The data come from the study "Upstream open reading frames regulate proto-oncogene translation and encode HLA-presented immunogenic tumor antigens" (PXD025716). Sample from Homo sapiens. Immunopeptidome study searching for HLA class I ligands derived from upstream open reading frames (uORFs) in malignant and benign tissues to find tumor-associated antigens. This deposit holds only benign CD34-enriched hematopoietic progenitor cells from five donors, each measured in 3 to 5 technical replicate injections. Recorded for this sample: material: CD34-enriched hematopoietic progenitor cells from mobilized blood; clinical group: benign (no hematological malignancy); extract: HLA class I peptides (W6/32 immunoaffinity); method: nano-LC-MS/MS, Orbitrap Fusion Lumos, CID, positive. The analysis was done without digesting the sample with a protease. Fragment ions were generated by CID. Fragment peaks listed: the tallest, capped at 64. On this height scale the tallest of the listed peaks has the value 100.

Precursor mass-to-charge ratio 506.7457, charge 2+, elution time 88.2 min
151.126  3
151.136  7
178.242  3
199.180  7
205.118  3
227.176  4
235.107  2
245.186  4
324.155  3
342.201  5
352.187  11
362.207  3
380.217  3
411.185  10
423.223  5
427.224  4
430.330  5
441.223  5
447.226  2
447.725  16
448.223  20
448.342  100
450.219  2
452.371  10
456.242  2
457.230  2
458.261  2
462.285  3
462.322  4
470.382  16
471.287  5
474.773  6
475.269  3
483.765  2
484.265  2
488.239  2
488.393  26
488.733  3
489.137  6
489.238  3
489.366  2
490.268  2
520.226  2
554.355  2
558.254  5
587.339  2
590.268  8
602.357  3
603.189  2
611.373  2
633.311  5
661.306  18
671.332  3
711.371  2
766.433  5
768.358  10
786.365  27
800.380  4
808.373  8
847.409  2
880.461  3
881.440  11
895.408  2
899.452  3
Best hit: MVMDLAFSV
Certainty: very likely, 90%
Also possible: -
Mods: none
Elemental formula: C45H73N9O13S2
Monoisotopic mass: 1011.4769 Da
Explained intensity: 16%
Backbone bonds with an ion: 5 of 8
Protein match: WD repeat-containing protein 75 (WDR75, Q8IWA0)
Residues whose order the peaks leave open: V2-L5
Labelled peaks:
151.126  3 "none"
151.136  7 "none"
178.242  3 "none"
199.180  7 "none"
205.118  3 "y2"
227.176  4 "none"
235.107  2 "none"
245.186  4 "none"
324.155  3 "none"
342.201  5 "none"
352.187  11 "y3"
362.207  3 "none"
380.217  3 "none"
411.185  10 "none"
423.223  5 "y4"
427.224  4 "none"
430.330  5 "none"
441.223  5 "none"
447.226  2 "none"
447.725  16 "none"
448.223  20 "none"
448.342  100 "none"
450.219  2 "none"
452.371  10 "none"
456.242  2 "none"
457.230  2 "none"
458.261  2 "none"
462.285  3 "none"
462.322  4 "none"
470.382  16 "none"
471.287  5 "none"
474.773  6 "none"
475.269  3 "none"
483.765  2 "none"
484.265  2 "none"
488.239  2 "none"
488.393  26 "none"
488.733  3 "none"
489.137  6 "none"
489.238  3 "none"
489.366  2 "none"
490.268  2 "none"
520.226  2 "none"
554.355  2 "none"
558.254  5 "none"
587.339  2 "none"
590.268  8 "b5"
602.357  3 "none"
603.189  2 "none"
611.373  2 "none"
633.311  5 "a6"
661.306  18 "b6"
671.332  3 "none"
711.371  2 "none"
766.433  5 "none"
768.358  10 "none"
786.365  27 "none"
800.380  4 "none"
808.373  8 "b7"
847.409  2 "none"
880.461  3 "none"
881.440  11 "y8"
895.408  2 "b8"
899.452  3 "none"